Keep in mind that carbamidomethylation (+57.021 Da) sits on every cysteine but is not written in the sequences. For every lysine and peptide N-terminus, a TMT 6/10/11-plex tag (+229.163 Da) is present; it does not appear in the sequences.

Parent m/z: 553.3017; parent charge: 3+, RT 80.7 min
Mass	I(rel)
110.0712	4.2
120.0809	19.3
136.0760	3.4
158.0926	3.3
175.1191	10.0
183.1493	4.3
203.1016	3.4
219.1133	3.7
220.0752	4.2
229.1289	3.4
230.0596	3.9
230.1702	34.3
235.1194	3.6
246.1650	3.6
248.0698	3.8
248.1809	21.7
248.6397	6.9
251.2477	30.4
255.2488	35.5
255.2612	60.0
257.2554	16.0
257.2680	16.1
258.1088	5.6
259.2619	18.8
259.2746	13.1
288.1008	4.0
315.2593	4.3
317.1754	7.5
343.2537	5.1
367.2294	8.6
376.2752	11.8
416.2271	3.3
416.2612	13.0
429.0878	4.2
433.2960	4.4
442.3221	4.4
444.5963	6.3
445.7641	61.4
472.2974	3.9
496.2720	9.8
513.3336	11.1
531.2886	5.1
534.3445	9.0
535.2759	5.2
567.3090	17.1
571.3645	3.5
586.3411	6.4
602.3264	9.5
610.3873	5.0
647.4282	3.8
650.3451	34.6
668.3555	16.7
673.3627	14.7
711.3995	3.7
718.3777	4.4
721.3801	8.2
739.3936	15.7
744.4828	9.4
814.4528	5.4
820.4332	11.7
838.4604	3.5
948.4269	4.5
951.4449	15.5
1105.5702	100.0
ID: HEATAVFAADAVAR, confident
Elemental formula: C70[13C]4H117N20[15N]O22
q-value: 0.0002
Species: Cyprinodon variegatus
Observed mass: 1656.883 Da
Residues whose order the peaks leave open: A11-A13
Ion assignments: 110.0712 -> Imm-H, 120.0809 -> Imm-F, 158.0926 -> y1-NH3, 175.1191 -> y1, 229.1289 -> y2-NH3, 230.1702 -> tag ion, 248.6397 -> b2(2+), 258.1088 -> internal AAD, 367.2294 -> b1, 416.2612 -> y4, 496.2720 -> b2, 531.2886 -> y5, 567.3090 -> b3, 602.3264 -> y6, 650.3451 -> b4-H2O, 668.3555 -> b4, 673.3627 -> y7, 711.3995 -> a5, 721.3801 -> b5-H2O, 739.3936 -> b5, 820.4332 -> y8, 838.4604 -> b6

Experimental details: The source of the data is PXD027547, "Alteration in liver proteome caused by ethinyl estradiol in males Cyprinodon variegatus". The sample originates from Cyprinodon variegatus. Sample details: run type: fraction series; material: liver; sex: male; TMT mix: 5 ethinyl estradiol 100 ng/L pools and 5 solvent control (DMSO) pools; time: 7 days exposure. Proteins were digested with trypsin. Data acquired on LTQ Orbitrap Elite.